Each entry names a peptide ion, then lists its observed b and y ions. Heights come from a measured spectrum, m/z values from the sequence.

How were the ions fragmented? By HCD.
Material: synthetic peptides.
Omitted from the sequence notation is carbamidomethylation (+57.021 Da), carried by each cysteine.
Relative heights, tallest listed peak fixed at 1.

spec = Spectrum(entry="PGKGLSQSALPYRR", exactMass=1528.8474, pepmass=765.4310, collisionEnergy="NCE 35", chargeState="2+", moz=np.array([155.081, 175.119, 283.176, 340.198, 453.282, 540.314, 591.336, 624.346, 668.373, 678.375, 688.394, 716.905, 775.457, 826.442, 862.489, 939.526, 990.548, 1077.580, 1247.686, 1355.743]), intensity=np.array([0.05, 1.00, 0.31, 0.20, 0.25, 0.07, 0.22, 0.21, 0.09, 0.06, 0.28, 0.37, 0.05, 0.07, 0.06, 0.21, 0.07, 0.13, 0.10, 0.26]), label=["b2", "y1", "b3", "b4", "b5", "b6", "y4", "y11²⁺", "b7", "b13²⁺", "y12²⁺", "y13²⁺", "y6", "b9", "y7", "b10", "y8", "y9", "y11", "b13"])

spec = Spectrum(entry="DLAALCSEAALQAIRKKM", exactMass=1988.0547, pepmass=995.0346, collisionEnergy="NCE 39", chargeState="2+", moz=np.array([229.118, 278.153, 300.155, 371.193, 406.248, 484.277, 562.349, 675.433, 746.471, 753.400, 809.942, 874.529, 987.613, 1058.650, 1129.687, 1258.730, 1345.762, 1505.793]), intensity=np.array([0.60, 0.04, 1.00, 0.47, 0.03, 0.07, 0.10, 0.06, 0.13, 0.02, 0.02, 0.13, 0.15, 0.18, 0.21, 0.09, 0.15, 0.07]), label=["b2", "y2", "b3", "b4", "y3", "b5", "y4", "y5", "y6", "y13²⁺", "y14²⁺", "y7", "y8", "y9", "y10", "y11", "y12", "y13"])

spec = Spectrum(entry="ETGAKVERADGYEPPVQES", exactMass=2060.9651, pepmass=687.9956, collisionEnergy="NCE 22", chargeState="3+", moz=np.array([106.050, 235.092, 363.151, 559.272, 639.310, 656.325, 703.831, 752.357, 800.884, 850.418, 914.447, 978.969]), intensity=np.array([0.06, 0.18, 0.17, 0.03, 0.07, 0.19, 0.81, 0.34, 0.06, 1.00, 0.67, 0.05]), label=["y1", "y2", "y3", "y5", "b12²⁺", "y6", "b13²⁺", "b14²⁺", "b15²⁺", "b16²⁺", "b17²⁺", "b18²⁺"])

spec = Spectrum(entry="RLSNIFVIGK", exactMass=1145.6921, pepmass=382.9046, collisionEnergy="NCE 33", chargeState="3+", moz=np.array([147.113, 204.134, 270.192, 317.218, 357.224, 416.287, 471.267, 563.355, 584.352, 731.420]), intensity=np.array([0.34, 0.79, 0.26, 0.60, 0.08, 0.22, 1.00, 0.27, 0.24, 0.05]), label=["y1", "y2", "b2", "y3", "b3", "y4", "b4", "y5", "b5", "b6"])

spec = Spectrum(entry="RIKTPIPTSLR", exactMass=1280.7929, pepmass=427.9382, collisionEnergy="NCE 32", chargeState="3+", moz=np.array([175.119, 250.171, 270.192, 287.171, 298.698, 355.240, 375.235, 398.287, 476.283, 499.335, 573.336, 686.420, 709.472, 783.472]), intensity=np.array([0.04, 0.02, 0.01, 0.14, 0.17, 0.05, 0.05, 0.08, 0.14, 0.10, 1.00, 0.02, 0.06, 0.02]), label=["y1", "b4²⁺", "b2", "y5²⁺", "b5²⁺", "b6²⁺", "y3", "b3", "y4", "b4", "y5", "y6", "b6", "y7"])

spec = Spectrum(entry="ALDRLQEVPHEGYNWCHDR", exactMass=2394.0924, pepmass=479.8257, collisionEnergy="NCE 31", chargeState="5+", moz=np.array([175.119, 185.128, 214.106, 290.146, 294.121, 387.161, 427.205, 444.182, 456.257, 458.520, 490.870, 525.714, 587.235, 618.746, 687.276, 735.802, 773.315, 887.358, 1107.443, 1236.485]), intensity=np.array([0.53, 0.24, 0.13, 0.24, 0.13, 0.16, 1.00, 0.08, 0.03, 0.20, 0.44, 0.03, 0.87, 0.22, 0.49, 0.53, 0.20, 0.12, 0.17, 0.16]), label=["y1", "b2", "y3²⁺", "y2", "y4²⁺", "y5²⁺", "y3", "y6²⁺", "b4", "y10³⁺", "y11³⁺", "y7²⁺", "y4", "y9²⁺", "y10²⁺", "y11²⁺", "y5", "y6", "y8", "y9"])

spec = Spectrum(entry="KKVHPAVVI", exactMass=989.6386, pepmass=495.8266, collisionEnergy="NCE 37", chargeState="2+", moz=np.array([132.102, 231.170, 257.197, 295.692, 331.211, 356.266, 380.745, 430.279, 493.325, 498.329, 661.414, 734.456, 760.483, 859.551, 862.551]), intensity=np.array([0.32, 0.40, 0.07, 0.11, 1.00, 0.08, 0.66, 0.05, 0.64, 0.06, 0.33, 0.01, 0.58, 0.15, 0.03]), label=["y1", "y2", "b2", "b5²⁺", "b6²⁺", "b3", "b7²⁺", "b8²⁺", "b4", "y5", "b6", "y7", "b7", "b8", "y8"])

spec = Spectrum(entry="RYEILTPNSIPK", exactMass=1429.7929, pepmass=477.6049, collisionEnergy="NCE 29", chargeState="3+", moz=np.array([147.113, 244.166, 320.172, 328.192, 338.195, 357.250, 378.716, 388.719, 444.282, 449.214, 558.325, 562.298, 655.377, 675.382, 756.425, 776.430, 869.509]), intensity=np.array([0.13, 0.37, 0.03, 0.65, 0.03, 0.03, 0.15, 0.25, 0.07, 0.37, 0.12, 1.00, 0.97, 0.77, 0.22, 0.20, 0.02]), label=["y1", "y2", "b2", "y6²⁺", "b5²⁺", "y3", "y7²⁺", "b6²⁺", "y4", "b3", "y5", "b4", "y6", "b5", "y7", "b6", "y8"])

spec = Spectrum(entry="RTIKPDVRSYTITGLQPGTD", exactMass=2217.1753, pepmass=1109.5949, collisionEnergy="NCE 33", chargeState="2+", moz=np.array([235.092, 371.240, 389.167, 499.335, 711.415, 766.433, 794.944, 851.486, 915.515, 966.584, 1043.076, 1507.775, 1719.855]), intensity=np.array([0.04, 0.03, 0.31, 0.10, 1.00, 0.03, 0.03, 0.09, 0.28, 0.03, 0.07, 0.40, 0.04]), label=["y2", "b3", "y4", "b4", "b6", "b13²⁺", "b14²⁺", "b15²⁺", "b16²⁺", "b8", "b19²⁺", "y14", "y16"])

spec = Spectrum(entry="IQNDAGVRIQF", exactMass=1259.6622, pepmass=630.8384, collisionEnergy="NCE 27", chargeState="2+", moz=np.array([166.086, 242.150, 294.145, 356.193, 407.229, 427.728, 471.220, 484.270, 542.257, 548.299, 563.330, 574.296, 599.278, 662.398, 698.347, 719.420, 790.457, 854.448, 905.484, 967.532, 1019.527, 1095.591, 1147.585]), intensity=np.array([0.05, 0.68, 0.05, 0.07, 0.02, 0.03, 0.08, 0.02, 0.03, 0.08, 0.22, 0.13, 0.01, 0.06, 0.01, 0.33, 0.28, 0.12, 0.19, 0.06, 1.00, 0.01, 0.05]), label=["y1", "b2", "y2", "b3", "y3", "b8²⁺", "b4", "b9²⁺", "b5", "b10²⁺", "y4", "y10²⁺", "b6", "y5", "b7", "y6", "y7", "b8", "y8", "b9", "y9", "b10", "y10"])

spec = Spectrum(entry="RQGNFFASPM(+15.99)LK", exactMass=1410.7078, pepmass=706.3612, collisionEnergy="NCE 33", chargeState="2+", moz=np.array([147.113, 260.197, 375.688, 407.232, 411.206, 454.722, 456.231, 503.249, 504.285, 535.771, 576.766, 591.317, 603.300, 662.354, 750.368, 809.423, 821.405, 908.437, 1005.490, 1152.526, 1265.609]), intensity=np.array([0.32, 0.39, 0.07, 0.05, 0.07, 0.07, 0.07, 0.05, 0.27, 0.02, 0.05, 0.07, 0.20, 0.02, 0.22, 0.02, 0.41, 1.00, 0.05, 0.17, 0.05]), label=["y1", "y2", "b6²⁺", "y3", "b7²⁺", "b8²⁺", "b4", "b9²⁺", "y4", "y9²⁺", "b10²⁺", "y5", "b5", "y6", "b6", "y7", "b7", "b8", "b9", "b10", "b11"])

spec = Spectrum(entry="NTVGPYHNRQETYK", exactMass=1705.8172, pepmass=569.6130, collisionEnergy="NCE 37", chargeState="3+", moz=np.array([147.113, 216.098, 310.176, 315.166, 411.224, 469.738, 520.257, 538.268, 540.266, 619.799, 668.325, 696.836, 746.371, 796.894, 824.426, 938.469, 1075.528, 1238.591]), intensity=np.array([0.19, 0.29, 0.17, 0.03, 0.11, 0.03, 0.04, 0.20, 0.02, 0.09, 0.34, 1.00, 0.31, 0.03, 0.05, 0.13, 0.13, 0.05]), label=["y1", "b2", "y2", "b3", "y3", "y7²⁺", "b9²⁺", "y8²⁺", "y4", "y9²⁺", "y5", "y11²⁺", "y12²⁺", "y13²⁺", "y6", "y7", "y8", "y9"])

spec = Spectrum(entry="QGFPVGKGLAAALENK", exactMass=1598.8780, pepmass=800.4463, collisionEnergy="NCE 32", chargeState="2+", moz=np.array([147.113, 186.087, 261.156, 333.156, 390.198, 430.208, 503.282, 529.277, 536.311, 549.309, 574.320, 585.846, 586.298, 634.372, 645.357, 707.906, 716.394, 736.417, 829.478, 886.499, 955.536, 1014.594, 1026.573, 1071.616, 1097.610, 1170.684, 1210.694, 1267.737, 1339.737]), intensity=np.array([0.34, 0.52, 0.75, 0.99, 0.28, 0.07, 0.19, 0.03, 0.07, 0.03, 0.22, 0.06, 0.03, 0.86, 0.19, 0.26, 0.23, 0.09, 0.09, 0.60, 0.03, 0.14, 0.03, 0.65, 0.08, 0.14, 0.03, 1.00, 0.03]), label=["y1", "b2", "y2", "b3", "y3", "b4", "y4", "b5", "y11²⁺", "b12²⁺", "y5", "y12²⁺", "b6", "y13²⁺", "y6", "y14²⁺", "y7", "y15²⁺", "y8", "y9", "b10", "y10", "b11", "y11", "b12", "y12", "b13", "y13", "b14"])